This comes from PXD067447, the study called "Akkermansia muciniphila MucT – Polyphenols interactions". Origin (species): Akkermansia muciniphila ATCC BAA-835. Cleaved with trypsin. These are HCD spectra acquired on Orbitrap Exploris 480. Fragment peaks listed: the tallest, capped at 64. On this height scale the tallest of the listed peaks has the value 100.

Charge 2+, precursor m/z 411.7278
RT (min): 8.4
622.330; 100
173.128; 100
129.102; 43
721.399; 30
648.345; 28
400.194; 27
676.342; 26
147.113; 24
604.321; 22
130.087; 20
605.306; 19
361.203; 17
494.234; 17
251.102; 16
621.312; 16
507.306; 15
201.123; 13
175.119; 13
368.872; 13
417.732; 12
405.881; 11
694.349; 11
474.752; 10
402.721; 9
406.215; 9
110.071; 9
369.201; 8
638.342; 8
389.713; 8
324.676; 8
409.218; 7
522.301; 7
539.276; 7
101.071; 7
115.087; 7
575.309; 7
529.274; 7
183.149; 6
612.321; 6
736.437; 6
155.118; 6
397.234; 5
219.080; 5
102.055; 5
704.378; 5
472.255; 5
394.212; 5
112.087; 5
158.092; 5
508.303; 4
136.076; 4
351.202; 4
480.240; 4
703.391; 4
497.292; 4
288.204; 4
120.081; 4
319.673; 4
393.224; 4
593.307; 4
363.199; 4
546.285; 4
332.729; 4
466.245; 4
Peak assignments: 147.113 -> y1 +K, 351.202 -> y3 +GF, 507.306 -> y4 +R, 622.330 -> y5 +D, 721.399 -> y6 +V, 361.203 -> y6++, 201.123 -> b2 +TV, 472.255 -> b4 +DR, 529.274 -> b5 +G, 676.342 -> b6 +F, 129.102 -> y1-H2O, 130.087 -> y1-NH3, 604.321 -> y5-H2O, 605.306 -> y5-NH3, 703.391 -> y6-H2O, 704.378 -> y6-NH3, 173.128 -> a2, 648.345 -> a6, 402.721 -> precursor-H2O++, 112.087 -> imm(R-NH3), 120.081 -> imm(F)
Hits: {"TVDRGFK": "99%"}
Modifications: none
Calculated monoisotopic mass: 821.4396 Da
Precursor error: +1.8 ppm
Share of listed intensity explained: 60%
Backbone bonds with an ion: 6 of 6
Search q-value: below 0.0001
Organism: Akkermansia muciniphila
Observed mass: 821.441 Da
Order not shown by the fragments: none